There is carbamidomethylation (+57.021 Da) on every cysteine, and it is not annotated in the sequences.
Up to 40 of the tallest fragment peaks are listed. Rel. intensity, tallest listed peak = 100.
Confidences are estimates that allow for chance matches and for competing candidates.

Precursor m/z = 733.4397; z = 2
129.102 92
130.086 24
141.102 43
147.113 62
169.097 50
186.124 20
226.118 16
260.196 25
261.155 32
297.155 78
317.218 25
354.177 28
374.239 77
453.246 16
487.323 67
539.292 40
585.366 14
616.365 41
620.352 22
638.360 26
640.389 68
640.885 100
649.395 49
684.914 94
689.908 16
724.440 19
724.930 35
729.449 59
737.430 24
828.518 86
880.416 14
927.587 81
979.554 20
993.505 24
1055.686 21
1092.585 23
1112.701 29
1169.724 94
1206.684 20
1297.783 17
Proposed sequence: PAQGGKVVLELGGLK [0.99]
Modified residues: none; Monoisotopic mass: 1464.8664 Da; Error: -1.1 ppm; Share of listed intensity explained: 92%; Backbone bonds with an ion: 14 of 14; Order not fixed by the main ion series: none
Assignments:
mz,ion
129.102,y(1)-H2O
130.086,y(1)-NH3
141.102,a(2)
147.113,y(1)
169.097,b(2)
186.124,int GK
260.196,y(2)
297.155,b(3)
317.218,y(3)
354.177,b(4)
374.239,y(4)
487.323,y(5)
539.292,b(6)
585.366,y(12)^2
616.365,y(6)
620.352,b(7)-H2O
638.360,b(7)
640.389,y(13)-H2O^2
640.885,y(13)-NH3^2
649.395,y(13)^2
684.914,y(14)^2
724.440,precursor-H2O^2
724.930,precursor-NH3^2
729.449,y(7)
737.430,b(8)
828.518,y(8)
927.587,y(9)
979.554,b(10)
1055.686,y(10)
1112.701,y(11)
1169.724,y(12)
1206.684,b(13)
1297.783,y(13)

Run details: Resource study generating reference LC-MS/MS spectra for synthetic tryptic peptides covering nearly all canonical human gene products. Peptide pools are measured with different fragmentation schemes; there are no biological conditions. Fragmentation | HCD. Material: synthetic peptides.